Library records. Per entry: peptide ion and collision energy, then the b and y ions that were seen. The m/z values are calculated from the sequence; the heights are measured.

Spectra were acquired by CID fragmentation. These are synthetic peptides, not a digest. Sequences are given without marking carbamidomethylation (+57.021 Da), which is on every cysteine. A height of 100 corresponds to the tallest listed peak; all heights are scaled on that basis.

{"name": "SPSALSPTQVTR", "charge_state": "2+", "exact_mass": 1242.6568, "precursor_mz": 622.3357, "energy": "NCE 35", "mz": [175.119, 185.092, 272.124, 276.167, 343.161, 351.201, 375.235, 451.259, 456.245, 503.294, 530.293, 543.277, 578.820, 604.341, 640.330, 701.394, 741.378, 788.426, 869.436, 901.510, 968.505, 972.547, 1059.579, 1069.552, 1156.632], "intensity": [0.1, 1.7, 2.9, 3.1, 8.5, 2.8, 3.1, 1.8, 25.8, 1.6, 3.6, 13.8, 6.8, 6.5, 0.5, 69.6, 0.7, 100.0, 1.4, 33.0, 3.0, 8.4, 7.2, 2.0, 0.1], "ann": ["y1", "b2", "b3", "y2", "b4", "y6++", "y3", "y8++", "b5", "y4", "y10++", "b6", "y11++", "y5", "b7", "y6", "b8", "y7", "b9", "y8", "b10", "y9", "y10", "b11", "y11"]}

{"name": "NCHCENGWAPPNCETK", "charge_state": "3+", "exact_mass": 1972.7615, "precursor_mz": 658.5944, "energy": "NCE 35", "mz": [189.105, 248.160, 269.121, 275.081, 286.589, 326.142, 351.110, 374.668, 377.203, 408.132, 412.140, 423.195, 436.642, 458.713, 529.682, 537.234, 565.201, 572.170, 580.264, 613.727, 637.285, 651.277, 701.213, 719.275, 748.329, 799.290, 815.256, 845.382, 850.351, 863.811, 872.277, 914.335, 916.419, 930.367, 1058.357, 1102.499, 1129.394, 1159.520, 1273.563, 1323.499], "intensity": [0.1, 3.0, 0.5, 0.5, 0.2, 0.6, 0.1, 0.5, 0.3, 1.0, 0.9, 100.0, 1.1, 21.3, 16.5, 3.0, 81.2, 2.1, 2.5, 4.7, 3.7, 2.3, 1.4, 1.1, 10.4, 0.7, 1.2, 93.5, 0.6, 0.8, 1.9, 1.8, 17.9, 0.6, 8.2, 1.8, 28.9, 0.2, 0.1, 0.1], "ann": ["y3++", "y2", "y4++", "b2", "b4++", "y5++", "b5++", "y6++", "y3", "b6++", "b3", "y7++", "b7++", "y8++", "b8++", "y4", "b9++", "b4", "y10++", "b10++", "y11++", "y5", "b5", "b12++", "y6", "b13++", "b6", "y7", "y14++", "b14++", "b7", "b15++", "y8", "y15++", "b8", "y9", "b9", "y10", "y11", "b11"]}

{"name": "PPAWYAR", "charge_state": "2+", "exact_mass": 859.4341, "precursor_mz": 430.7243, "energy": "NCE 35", "mz": [175.119, 195.113, 246.156, 266.150, 298.153, 333.672, 382.198, 409.219, 452.229, 595.299, 615.293, 666.336, 686.330, 763.389], "intensity": [2.4, 3.4, 1.3, 2.1, 0.7, 0.4, 100.0, 8.9, 2.1, 20.6, 1.4, 23.3, 3.6, 50.7], "ann": ["y1", "b2", "y2", "b3", "y4++", "y5++", "y6++", "y3", "b4", "y4", "b5", "y5", "b6", "y6"]}

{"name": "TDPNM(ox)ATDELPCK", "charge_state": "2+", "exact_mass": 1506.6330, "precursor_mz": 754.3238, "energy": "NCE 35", "mz": [217.082, 307.143, 314.135, 381.179, 404.196, 428.178, 467.221, 517.280, 540.739, 575.213, 597.760, 646.250, 646.286, 646.323, 703.800, 747.298, 761.350, 862.325, 862.398, 933.435, 991.367, 1080.470, 1104.451, 1194.513, 1201.504, 1291.566, 1361.535, 1406.593], "intensity": [0.1, 0.7, 0.2, 0.1, 13.4, 0.2, 0.1, 3.3, 0.5, 2.1, 1.0, 100.0, 100.0, 100.0, 0.6, 1.5, 1.8, 5.5, 5.5, 4.1, 2.3, 1.2, 13.5, 1.8, 0.3, 1.4, 0.6, 0.1], "ann": ["b2", "y2", "b3", "y6++", "y3", "b4", "y8++", "y4", "y9++", "b5", "y10++", "b6", "y11++", "y5", "y12++", "b7", "y6", "b8", "y7", "y8", "b9", "y9", "b10", "y10", "b11", "y11", "b12", "y12"]}

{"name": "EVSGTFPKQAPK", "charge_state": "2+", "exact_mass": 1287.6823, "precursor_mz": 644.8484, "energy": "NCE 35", "mz": [229.118, 244.166, 315.203, 316.150, 334.708, 373.172, 408.242, 443.261, 458.766, 474.219, 487.277, 487.751, 523.269, 530.793, 571.356, 580.327, 621.288, 668.409, 718.341, 815.477, 846.436, 916.525, 973.547, 974.494, 1045.531, 1060.579, 1142.584, 1159.647], "intensity": [3.7, 15.8, 7.5, 1.1, 1.1, 2.4, 4.9, 4.7, 2.3, 3.6, 13.1, 13.1, 1.6, 100.0, 6.6, 13.4, 8.2, 58.7, 1.0, 33.8, 2.1, 11.3, 9.4, 11.0, 25.8, 28.3, 3.9, 1.8], "ann": ["b2", "y2", "y3", "b3", "y6++", "b4", "y7++", "y4", "y8++", "b5", "y9++", "b9++", "b10++", "y10++", "y5", "y11++", "b6", "y6", "b7", "y7", "b8", "y8", "y9", "b9", "b10", "y10", "b11", "y11"]}

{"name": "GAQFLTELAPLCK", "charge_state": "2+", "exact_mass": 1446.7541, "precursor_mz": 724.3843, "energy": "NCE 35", "mz": [257.124, 307.143, 351.204, 404.193, 420.228, 466.250, 517.277, 517.280, 522.792, 588.317, 596.326, 618.325, 660.355, 695.874, 701.401, 747.367, 830.444, 860.451, 931.488, 931.492, 1028.541, 1044.576, 1141.625, 1191.644, 1301.656, 1319.703], "intensity": [0.3, 2.0, 0.1, 0.7, 0.4, 0.1, 100.0, 100.0, 0.1, 17.0, 0.1, 1.9, 1.2, 0.2, 4.2, 1.7, 3.9, 13.2, 87.8, 87.8, 0.4, 1.6, 1.3, 1.4, 2.1, 0.1], "ann": ["b3", "y2", "y6++", "b4", "y3", "y8++", "b5", "y4", "y9++", "y5", "y10++", "b6", "y11++", "y12++", "y6", "b7", "y7", "b8", "b9", "y8", "b10", "y9", "b11", "y10", "b12", "y11"]}

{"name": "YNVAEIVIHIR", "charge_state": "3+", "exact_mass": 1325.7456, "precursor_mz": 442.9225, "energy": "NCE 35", "mz": [144.605, 175.119, 213.135, 269.677, 278.114, 288.203, 319.211, 375.753, 377.182, 425.262, 440.274, 448.219, 475.793, 520.282, 525.327, 538.346, 576.824, 577.262, 582.348, 637.414, 690.346, 750.498, 789.414, 879.541, 902.498, 950.578, 1039.557], "intensity": [0.1, 1.4, 2.7, 4.3, 48.4, 3.4, 6.2, 22.4, 19.0, 13.4, 0.1, 0.3, 68.0, 0.8, 100.0, 12.5, 0.1, 1.7, 22.3, 8.2, 2.4, 2.2, 1.2, 0.9, 0.1, 0.6, 0.1], "ann": ["y2++", "y1", "y3++", "y4++", "b2", "y2", "y5++", "y6++", "b3", "y3", "y7++", "b4", "y8++", "b9++", "y9++", "y4", "b10++", "b5", "y10++", "y5", "b6", "y6", "b7", "y7", "b8", "y8", "b9"]}

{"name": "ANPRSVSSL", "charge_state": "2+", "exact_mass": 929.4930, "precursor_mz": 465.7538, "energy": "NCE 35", "mz": [132.102, 186.087, 219.134, 220.124, 263.640, 283.140, 306.166, 356.690, 400.206, 405.234, 430.235, 439.241, 492.266, 526.273, 625.342, 648.367, 712.374, 745.420, 799.406, 859.463], "intensity": [0.6, 32.8, 12.7, 1.5, 0.2, 0.2, 12.5, 4.0, 12.3, 0.9, 3.1, 15.8, 2.7, 1.7, 25.6, 1.6, 17.0, 100.0, 9.8, 0.2], "ann": ["y1", "b2", "y2", "b4++", "b5++", "b3", "y3", "b7++", "b8++", "y4", "y8++", "b4", "y5", "b5", "b6", "y6", "b7", "y7", "b8", "y8"]}

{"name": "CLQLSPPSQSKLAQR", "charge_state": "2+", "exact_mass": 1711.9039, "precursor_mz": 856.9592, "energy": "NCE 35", "mz": [274.122, 303.178, 374.215, 402.181, 459.262, 487.299, 507.788, 515.265, 556.315, 599.831, 602.297, 615.394, 656.373, 670.356, 699.349, 702.426, 720.402, 769.903, 796.402, 830.484, 883.434, 917.516, 1011.493, 1014.569, 1098.525, 1111.622, 1198.654, 1226.620, 1311.738, 1339.704, 1410.741, 1439.797, 1538.800], "intensity": [1.7, 0.8, 2.6, 12.8, 1.3, 4.7, 1.5, 4.9, 14.6, 3.8, 7.4, 2.0, 1.7, 0.7, 1.2, 6.1, 5.7, 1.4, 1.4, 3.6, 0.4, 1.5, 3.7, 8.2, 0.5, 100.0, 28.8, 0.6, 8.6, 2.1, 1.5, 1.6, 1.9], "ann": ["b2", "y2", "y3", "b3", "y8++", "y4", "y9++", "b4", "y10++", "y11++", "b5", "y5", "y12++", "b12++", "b6", "y6", "y13++", "b14++", "b7", "y7", "b8", "y8", "b9", "y9", "b10", "y10", "y11", "b11", "y12", "b12", "b13", "y13", "b14"]}

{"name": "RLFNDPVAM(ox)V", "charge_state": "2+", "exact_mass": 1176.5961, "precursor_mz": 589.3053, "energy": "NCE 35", "mz": [265.122, 270.192, 323.669, 336.159, 372.195, 417.261, 421.730, 435.227, 457.248, 530.766, 532.280, 646.331, 647.307, 743.383, 761.350, 842.452, 908.418, 913.489, 1021.502, 1060.524], "intensity": [15.1, 0.9, 0.1, 15.0, 0.3, 2.2, 0.7, 0.6, 7.2, 100.0, 14.7, 13.0, 6.2, 0.7, 1.4, 30.2, 1.2, 30.3, 0.1, 2.2], "ann": ["y2", "b2", "b5++", "y3", "b6++", "b3", "b7++", "y4", "b8++", "b9++", "y5", "b5", "y6", "b6", "y7", "b7", "y8", "b8", "y9", "b9"]}

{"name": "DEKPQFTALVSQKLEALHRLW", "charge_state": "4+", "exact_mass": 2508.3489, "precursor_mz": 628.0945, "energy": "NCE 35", "mz": [187.090, 204.452, 205.097, 242.147, 245.077, 265.826, 299.645, 306.174, 318.181, 362.716, 373.172, 373.179, 389.233, 398.235, 423.703, 459.222, 460.930, 462.756, 470.225, 474.282, 491.596, 493.953, 515.764, 519.298, 529.291, 531.647, 555.326, 565.298, 583.346, 589.009, 598.283, 608.814, 611.341, 633.679, 647.375, 672.843, 679.365, 680.718, 690.891, 713.069, 724.425, 731.399, 736.891, 740.425, 745.352, 755.767, 769.094, 793.433, 795.462, 796.967, 798.781, 832.486, 846.399, 857.954, 883.010, 893.473, 917.436, 924.505, 950.015, 956.544, 1018.544, 1020.573, 1030.520, 1037.589, 1069.099, 1129.589, 1165.684, 1197.668, 1216.621, 1293.743, 1344.679, 1380.775, 1472.774, 1479.843, 1592.927, 1663.964], "intensity": [0.1, 0.1, 0.9, 0.1, 3.5, 0.1, 0.1, 8.6, 1.4, 3.2, 5.4, 5.4, 0.3, 7.4, 3.8, 5.3, 7.4, 1.5, 0.5, 9.7, 0.8, 15.5, 3.5, 2.0, 0.5, 13.1, 11.8, 1.9, 7.7, 5.2, 6.0, 1.7, 23.0, 0.2, 8.8, 0.5, 3.6, 1.5, 95.7, 3.2, 6.7, 6.7, 4.2, 100.0, 7.2, 22.4, 12.5, 4.0, 6.9, 58.7, 6.3, 49.0, 4.5, 11.9, 16.6, 15.4, 19.6, 4.9, 4.2, 17.4, 0.1, 1.7, 9.6, 3.2, 0.4, 2.9, 0.8, 0.1, 0.3, 0.1, 0.6, 0.2, 0.1, 0.1, 0.1, 0.1], "ann": ["b3++", "y4+++", "y1", "y5+++", "b2", "y6+++", "b5++", "y4++", "y2", "y5++", "b3", "b6++", "y9+++", "y6++", "b7++", "b8++", "y11+++", "y7++", "b4", "y3", "b13+++", "y12+++", "b9++", "y8++", "b14+++", "y13+++", "y14+++", "b10++", "y9++", "y15+++", "b5", "b11++", "y4", "b17+++", "y10++", "b12++", "b18+++", "y17+++", "y11++", "y18+++", "y5", "b19+++", "b13++", "y12++", "b6", "y19+++", "b20+++", "b14++", "y6", "y13++", "y20+++", "y14++", "b7", "b15++", "y15++", "b16++", "b8", "y7", "b17++", "y16++", "b18++", "y17++", "b9", "y8", "y18++", "b10", "y9", "y20++", "b11", "y10", "b12", "y11", "b13", "y12", "y13", "y14"]}